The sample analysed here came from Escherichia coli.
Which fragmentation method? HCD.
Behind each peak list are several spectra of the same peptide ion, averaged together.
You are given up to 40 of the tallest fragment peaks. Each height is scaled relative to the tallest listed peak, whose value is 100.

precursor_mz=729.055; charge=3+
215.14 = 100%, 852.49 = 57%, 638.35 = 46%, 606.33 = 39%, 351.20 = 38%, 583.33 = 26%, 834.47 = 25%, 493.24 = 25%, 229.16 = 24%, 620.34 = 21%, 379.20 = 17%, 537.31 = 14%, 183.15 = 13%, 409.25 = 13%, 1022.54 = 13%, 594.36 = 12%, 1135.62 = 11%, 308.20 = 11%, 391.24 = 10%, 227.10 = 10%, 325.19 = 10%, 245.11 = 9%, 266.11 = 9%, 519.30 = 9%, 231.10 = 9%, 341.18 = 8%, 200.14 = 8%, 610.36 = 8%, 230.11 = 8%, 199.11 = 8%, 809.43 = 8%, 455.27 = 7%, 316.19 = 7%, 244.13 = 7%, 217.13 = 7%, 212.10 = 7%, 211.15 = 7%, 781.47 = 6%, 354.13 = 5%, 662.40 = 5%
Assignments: 662.40 -> y5, 1022.54 -> b10
Match: VTPNALVTPEDTADVLNIFR (confidence 60%)